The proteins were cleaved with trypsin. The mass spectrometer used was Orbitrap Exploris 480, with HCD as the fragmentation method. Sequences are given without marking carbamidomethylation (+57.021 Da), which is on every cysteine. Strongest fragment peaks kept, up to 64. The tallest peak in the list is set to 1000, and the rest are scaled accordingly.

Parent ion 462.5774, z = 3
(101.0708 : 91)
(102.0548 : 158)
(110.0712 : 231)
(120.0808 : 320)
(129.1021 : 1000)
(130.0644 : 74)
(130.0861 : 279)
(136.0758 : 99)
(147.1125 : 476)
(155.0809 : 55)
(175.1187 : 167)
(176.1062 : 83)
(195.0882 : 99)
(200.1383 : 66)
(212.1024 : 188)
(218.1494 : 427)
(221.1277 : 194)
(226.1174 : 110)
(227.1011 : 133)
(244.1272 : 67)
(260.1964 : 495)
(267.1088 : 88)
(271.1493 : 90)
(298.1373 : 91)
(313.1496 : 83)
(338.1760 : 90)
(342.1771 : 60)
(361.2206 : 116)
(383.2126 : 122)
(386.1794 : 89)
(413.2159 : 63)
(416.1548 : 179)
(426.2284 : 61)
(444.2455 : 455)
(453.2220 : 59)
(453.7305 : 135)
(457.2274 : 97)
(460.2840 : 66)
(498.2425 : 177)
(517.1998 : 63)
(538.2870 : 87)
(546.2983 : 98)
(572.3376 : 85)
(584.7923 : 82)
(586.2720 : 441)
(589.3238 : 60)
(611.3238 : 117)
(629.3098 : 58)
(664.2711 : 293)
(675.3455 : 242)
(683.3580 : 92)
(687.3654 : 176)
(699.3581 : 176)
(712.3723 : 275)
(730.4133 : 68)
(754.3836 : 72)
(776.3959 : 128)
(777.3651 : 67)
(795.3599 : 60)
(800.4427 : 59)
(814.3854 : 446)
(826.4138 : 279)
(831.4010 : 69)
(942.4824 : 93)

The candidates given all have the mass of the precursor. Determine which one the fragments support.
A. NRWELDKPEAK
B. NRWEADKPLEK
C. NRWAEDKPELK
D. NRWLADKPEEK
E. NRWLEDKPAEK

The answer is A. Ion matches (b and y): 13 for A, 5 for B, 4 for C, 3 for D and 9 for E.

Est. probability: 0.99
Fragment matches: y1 (147.1125), y2 (218.1494), y4 (444.2455), y5 (572.3376), y6 (687.3654), y7 (800.4427), b2 (271.1493), b3 (457.2274), b4 (586.2720), b5 (699.3581), b6 (814.3854), b7 (942.4824), b9^2+ (584.7923), y1-H2O (129.1021), y1-NH3 (130.0861), y2-H2O (200.1383), y4-H2O (426.2284), internal-PEA (298.1373), immonium E (102.0548)
Further peaks fit a co-eluting peptide: FTHYDLK (2+), giving y2 (260.1964), b3 (386.1794), y4 (538.2870), b5 (664.2711), y5 (675.3455), y6 (776.3959)